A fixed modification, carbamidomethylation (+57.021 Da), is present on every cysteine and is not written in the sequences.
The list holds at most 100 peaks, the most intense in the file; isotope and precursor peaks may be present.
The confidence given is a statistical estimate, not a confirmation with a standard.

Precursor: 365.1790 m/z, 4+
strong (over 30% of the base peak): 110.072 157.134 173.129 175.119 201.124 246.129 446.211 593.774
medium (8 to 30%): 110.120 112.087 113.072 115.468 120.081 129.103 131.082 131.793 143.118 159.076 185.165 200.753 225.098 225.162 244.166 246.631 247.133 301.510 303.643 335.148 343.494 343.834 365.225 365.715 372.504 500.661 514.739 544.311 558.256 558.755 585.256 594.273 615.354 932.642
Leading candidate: ASLASHGLDDCRR
Confidence: high, 99%
Modifications: only the fixed ones; Calculated mass: 1456.6841 Da; Precursor error: +1.9 ppm; Intensity explained: 68%; Protein: Phosphoenolpyruvate-protein phosphotransferase (ptsP, A0ABY6I060); Location: 534-546; Species: Streptomyces peucetius; Observed mass: 1456.687 Da
Peaks accounted for: y1 (175.119) | y3++ (246.129) | y4++ (303.643) | y7++ (446.211) | y8++ (514.739) | y8+++ (343.494) | y9++ (558.256) | y9+++ (372.504) | y10++ (593.774) | b2 (159.076) | y10-NH3++ (585.256) | a2 (131.082) | a3 (244.166) | SL-CO internal (173.129) | SL internal (201.124) | SH internal (225.098) | imm(H) (110.072) | imm(R-NH3) (112.087) | y3++ isotope (246.631) | y3++ 2nd isotope (247.133) | y9++ isotope (558.755) | y10++ isotope (594.273)

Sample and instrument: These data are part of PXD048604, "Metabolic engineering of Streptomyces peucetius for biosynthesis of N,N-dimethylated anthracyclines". The sample was obtained from Streptomyces peucetius subsp. caesius. Digest: trypsin. These are HCD spectra acquired on Q Exactive HF.